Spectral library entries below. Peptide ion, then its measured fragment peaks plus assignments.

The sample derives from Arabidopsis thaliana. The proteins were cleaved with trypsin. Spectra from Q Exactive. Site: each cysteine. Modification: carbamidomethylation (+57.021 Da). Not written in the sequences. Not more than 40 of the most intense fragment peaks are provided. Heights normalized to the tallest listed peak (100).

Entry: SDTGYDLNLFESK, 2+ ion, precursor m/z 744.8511
120.082:24.88 imm F,
129.103:25.34 y1-H2O,
136.076:100.00 imm Y,
147.113:16.82 y1,
157.062:15.65,
157.134:42.68,
159.077:9.34 int TG,
175.072:13.57 a2,
175.120:10.54,
185.129:27.34,
203.067:33.45 b2,
234.146:31.20 y2,
283.145:29.57,
303.171:10.14,
305.184:10.58,
311.140:21.70,
343.123:13.77 b4-H2O,
345.179:16.86 y3-H2O,
348.193:36.21,
363.190:13.49 y3,
406.231:19.42,
424.224:9.97,
444.259:27.47,
467.269:9.82,
495.263:14.64,
510.259:33.74 y4,
606.350:11.91,
623.343:14.97 y5,
737.387:27.54 y6,
808.410:31.32,
850.473:26.22 y7,
879.446:68.07,
965.499:45.14 y8,
992.531:37.84,
1128.563:18.58 y9,
1139.599:19.73,
1154.544:10.28,
1155.540:21.67,
1185.586:23.34 y10,
1302.665:9.69
Match confidence: very high

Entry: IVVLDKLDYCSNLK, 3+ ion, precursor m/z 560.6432
127.573:8.51,
128.331:21.53,
129.103:70.26 y1-H2O,
129.881:22.46,
130.087:9.25 y1-NH3,
147.114:14.38 y1,
171.150:11.46,
182.542:11.49,
183.383:8.51,
183.841:29.79,
183.862:9.32,
185.166:100.00 a2,
186.504:31.30,
187.145:21.70,
187.847:10.32,
211.526:12.71,
213.161:40.14 b2,
214.814:13.26,
226.121:17.08,
244.130:22.29 int DK,
248.162:8.51,
357.215:11.49 y3-NH3,
461.274:9.88 y4,
569.372:8.29,
570.795:14.12 y9^2,
621.304:12.76 y5,
628.306:9.13 y10^2,
684.847:13.42 y11^2,
734.382:17.77 y12^2,
772.890:8.36,
784.371:24.44 y6,
885.309:11.88,
899.397:42.70 y7,
908.440:17.86,
913.814:14.62,
995.668:8.94,
1012.482:35.77 y8,
1029.713:11.14,
1255.609:14.49 y10,
1256.596:10.65
Match confidence: very high

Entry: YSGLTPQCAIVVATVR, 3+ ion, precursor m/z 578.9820
120.082:56.35,
129.103:14.11,
133.044:6.36 imm C(cam),
133.061:17.41,
136.077:40.53 imm Y,
147.113:11.33,
175.120:28.83 y1,
201.124:4.88 int TV,
219.150:20.07,
223.108:23.66 a2,
226.120:21.50 int PQ,
251.104:6.40 b2,
293.113:5.77,
295.142:10.74,
308.124:6.50 b3,
366.178:5.07,
375.236:11.83 y3,
386.151:12.77 int PQC,
408.701:10.53,
413.203:16.30,
446.275:47.05 y4,
457.189:12.00 int PQCA,
462.741:6.49,
494.252:11.16,
504.243:12.70 b5-H2O,
518.252:5.34,
522.256:13.33 b5,
527.258:21.81,
545.343:75.34 y5,
600.795:14.14,
607.336:13.39 y11^2,
632.342:9.14,
644.412:100.00 y6,
757.497:38.53 y7,
816.388:5.01,
828.535:24.60 y8,
911.459:11.85,
978.428:10.06,
988.568:22.52 y9,
1053.507:5.52
Match confidence: very high